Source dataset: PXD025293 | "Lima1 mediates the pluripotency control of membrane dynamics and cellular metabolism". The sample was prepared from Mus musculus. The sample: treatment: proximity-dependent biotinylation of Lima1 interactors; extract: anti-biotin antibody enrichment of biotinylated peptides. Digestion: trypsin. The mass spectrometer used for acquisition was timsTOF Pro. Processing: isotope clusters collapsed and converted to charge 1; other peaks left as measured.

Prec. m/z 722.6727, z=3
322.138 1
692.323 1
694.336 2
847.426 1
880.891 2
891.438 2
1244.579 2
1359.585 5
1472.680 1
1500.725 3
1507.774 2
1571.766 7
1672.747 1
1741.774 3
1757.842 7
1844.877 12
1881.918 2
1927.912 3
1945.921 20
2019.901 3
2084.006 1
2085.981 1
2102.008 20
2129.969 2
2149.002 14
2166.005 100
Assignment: GYTSWAIGLSVADLAESIM[Oxidation]K with a calcium ion in place of two protons (+37.947 Da) (unlocalised)
P(correct): 40%
Observed mass: 2164.996 Da
Ions assigned:
322.14  b3
694.34  y6
1359.59  b13
1472.68  b14
1500.73  y14
1507.77  y15-CH4SO
1571.77  y15
1672.75  b16
1741.77  b17-H2O
1757.84  y16
1844.88  y17
1881.92  y18-CH4SO
1927.91  y18-H2O
1945.92  y18
2019.90  b19
2166.01  precursor